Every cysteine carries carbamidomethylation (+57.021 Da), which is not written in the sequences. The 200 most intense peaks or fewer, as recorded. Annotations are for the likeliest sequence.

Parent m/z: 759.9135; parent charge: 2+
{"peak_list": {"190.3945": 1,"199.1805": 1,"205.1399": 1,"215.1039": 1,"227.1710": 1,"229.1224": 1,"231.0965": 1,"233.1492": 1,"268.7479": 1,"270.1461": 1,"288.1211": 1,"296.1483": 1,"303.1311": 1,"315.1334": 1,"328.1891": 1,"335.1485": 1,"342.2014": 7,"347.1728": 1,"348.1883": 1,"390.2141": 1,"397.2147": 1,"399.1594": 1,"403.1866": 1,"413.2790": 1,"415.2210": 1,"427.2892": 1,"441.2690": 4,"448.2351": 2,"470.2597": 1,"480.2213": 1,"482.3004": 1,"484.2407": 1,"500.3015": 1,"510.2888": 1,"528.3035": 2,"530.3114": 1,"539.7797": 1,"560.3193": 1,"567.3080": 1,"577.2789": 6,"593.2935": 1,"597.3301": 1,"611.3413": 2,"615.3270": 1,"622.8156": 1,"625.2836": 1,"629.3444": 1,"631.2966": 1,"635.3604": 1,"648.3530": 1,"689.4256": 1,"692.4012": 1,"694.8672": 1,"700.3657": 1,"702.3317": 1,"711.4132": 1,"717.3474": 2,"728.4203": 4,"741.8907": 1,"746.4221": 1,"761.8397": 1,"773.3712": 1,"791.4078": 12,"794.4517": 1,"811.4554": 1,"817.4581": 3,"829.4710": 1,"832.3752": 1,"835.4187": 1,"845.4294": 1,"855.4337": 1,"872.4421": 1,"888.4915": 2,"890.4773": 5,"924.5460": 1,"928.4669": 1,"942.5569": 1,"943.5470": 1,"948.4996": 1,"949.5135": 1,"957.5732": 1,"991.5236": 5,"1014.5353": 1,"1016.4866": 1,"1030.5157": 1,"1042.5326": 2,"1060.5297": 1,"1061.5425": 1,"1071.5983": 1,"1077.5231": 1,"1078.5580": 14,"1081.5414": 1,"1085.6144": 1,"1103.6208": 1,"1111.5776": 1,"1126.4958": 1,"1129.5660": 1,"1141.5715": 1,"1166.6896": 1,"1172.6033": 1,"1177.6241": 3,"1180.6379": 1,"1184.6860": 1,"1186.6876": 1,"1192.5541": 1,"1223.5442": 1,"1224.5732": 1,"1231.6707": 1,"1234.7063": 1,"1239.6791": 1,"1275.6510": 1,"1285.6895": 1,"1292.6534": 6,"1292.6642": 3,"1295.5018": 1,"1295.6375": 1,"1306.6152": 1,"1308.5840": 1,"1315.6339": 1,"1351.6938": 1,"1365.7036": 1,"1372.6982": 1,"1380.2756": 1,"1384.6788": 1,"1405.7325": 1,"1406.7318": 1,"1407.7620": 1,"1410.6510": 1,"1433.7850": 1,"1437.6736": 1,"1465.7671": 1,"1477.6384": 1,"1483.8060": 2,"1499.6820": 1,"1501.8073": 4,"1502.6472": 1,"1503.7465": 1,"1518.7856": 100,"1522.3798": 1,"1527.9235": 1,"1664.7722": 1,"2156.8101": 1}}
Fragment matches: 335.1485 = y2 | 448.2351 = y3 | 577.2789 = y4 | 791.4078 = y5 | 890.4773 = y6 | 991.5236 = y7 | 1078.5580 = y8 | 539.7797 = y8²⁺ | 1177.6241 = y9 | 1292.6534 = y10 | 1405.7325 = y11 | 342.2014 = b3 | 441.2690 = b4 | 528.3035 = b5 | 629.3444 = b6 | 728.4203 = b7 | 942.5569 = b8 | 1071.5983 = b9 | 1184.6860 = b10 | 694.8672 = y11-NH3²⁺ | 510.2888 = b5-H2O | 611.3413 = b6-H2O | 924.5460 = b8-H2O | 199.1805 = a2 | 413.2790 = a4 | 328.1891 = internal IDV | 415.2210 = internal IDVS | 1406.7318 = y11+i
Proposed sequence: IIDVSTVK[+86.0368]ELCR
P(correct): 90%
Other contenders: n/a
PTMs: hydroxyisobutyrylation on K8 | Molecular formula: C65H115N17O22S | Calculated mass: 1517.8123 Da | Intensity explained: 33% | Backbone bonds with an ion: 10 of 11 | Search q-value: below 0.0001 | Protein match: Oligoribonuclease, mitochondrial (Rexo2, Q9D8S4) | Location: 166-177 | Organism: Mus musculus | Residues the ladder does not order: C11-R12

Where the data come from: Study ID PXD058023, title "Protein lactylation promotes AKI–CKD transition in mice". Biological source: Mus musculus. Recorded for this sample: material: kidney. For digestion, trypsin was used. Measured on timsTOF Pro. The peak lists were processed by MaxQuant, which moves fragments of known charge to their 1+ m/z.